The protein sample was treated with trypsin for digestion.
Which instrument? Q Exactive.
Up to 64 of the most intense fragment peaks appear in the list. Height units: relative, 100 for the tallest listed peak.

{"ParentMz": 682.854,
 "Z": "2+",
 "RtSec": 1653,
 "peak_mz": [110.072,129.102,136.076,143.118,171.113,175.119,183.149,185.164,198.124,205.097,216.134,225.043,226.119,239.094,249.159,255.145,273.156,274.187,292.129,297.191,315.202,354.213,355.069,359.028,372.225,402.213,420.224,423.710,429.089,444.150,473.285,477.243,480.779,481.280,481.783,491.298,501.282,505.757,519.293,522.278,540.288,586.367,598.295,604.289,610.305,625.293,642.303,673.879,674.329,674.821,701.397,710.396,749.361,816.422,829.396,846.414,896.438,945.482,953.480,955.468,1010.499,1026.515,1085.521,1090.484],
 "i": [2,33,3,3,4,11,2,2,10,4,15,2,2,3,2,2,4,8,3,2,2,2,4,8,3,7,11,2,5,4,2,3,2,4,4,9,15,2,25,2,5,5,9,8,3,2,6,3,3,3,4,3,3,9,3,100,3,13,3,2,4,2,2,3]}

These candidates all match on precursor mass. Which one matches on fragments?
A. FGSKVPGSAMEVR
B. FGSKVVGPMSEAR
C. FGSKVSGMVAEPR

Best fit: A
Series b and y, matched ions: 10 for A, 8 for B and 8 for C.

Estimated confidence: 0.99
Fragment assignments:
846.414  y8
519.293  b5
501.282  b5-H2O
216.134  int SK
945.482  y9
420.224  b4
175.119  y1
198.124  int SK-H2O
491.298  a5
274.187  y2
402.213  b4-H2O
205.097  b2
273.156  int GSK
749.361  y7
292.129  b3
372.225  int GSKV
423.710  y8 2+
255.145  int GSK-H2O
315.202  int SKV
297.191  int SKV-H2O